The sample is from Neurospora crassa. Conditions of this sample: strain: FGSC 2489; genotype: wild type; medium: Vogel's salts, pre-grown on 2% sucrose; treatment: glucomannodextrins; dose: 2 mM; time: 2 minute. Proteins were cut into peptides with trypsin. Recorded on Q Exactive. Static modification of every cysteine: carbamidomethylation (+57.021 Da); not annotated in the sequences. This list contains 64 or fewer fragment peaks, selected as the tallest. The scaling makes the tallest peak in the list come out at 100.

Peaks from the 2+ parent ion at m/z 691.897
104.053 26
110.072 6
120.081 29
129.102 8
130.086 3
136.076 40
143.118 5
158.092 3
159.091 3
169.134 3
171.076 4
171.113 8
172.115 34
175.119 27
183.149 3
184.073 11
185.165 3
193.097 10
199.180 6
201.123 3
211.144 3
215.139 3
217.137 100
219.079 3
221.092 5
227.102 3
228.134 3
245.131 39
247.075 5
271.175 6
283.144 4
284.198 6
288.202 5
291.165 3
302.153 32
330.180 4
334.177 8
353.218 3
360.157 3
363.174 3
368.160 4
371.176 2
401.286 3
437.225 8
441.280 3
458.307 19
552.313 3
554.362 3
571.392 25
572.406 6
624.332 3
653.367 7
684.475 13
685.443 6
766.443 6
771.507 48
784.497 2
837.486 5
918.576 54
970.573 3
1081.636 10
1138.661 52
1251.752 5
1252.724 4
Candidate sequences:
1. MLGYFSIIGLLR (confident)
Modified residues: none; Intensity explained: 77%; Backbone bonds with an ion: 11 of 11; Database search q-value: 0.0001; Order taken from the database: none
Identified fragments:
104.05 → imm M
120.08 → imm F
136.08 → imm Y
143.12 → internal LG-CO
158.09 → y1-NH3
171.11 → internal LG
175.12 → y1
193.10 → internal GY-CO
201.12 → internal SI
217.14 → a2
221.09 → internal GY
245.13 → b2
271.18 → y2-NH3
284.20 → internal IIG
288.20 → y2
302.15 → b3
334.18 → internal LGY
368.16 → internal GYF
401.29 → y3
441.28 → y4-NH3
458.31 → y4
554.36 → y5-NH3
571.39 → y5
684.48 → y6
771.51 → y7
918.58 → y8
1081.64 → y9
1138.66 → y10
1251.75 → y11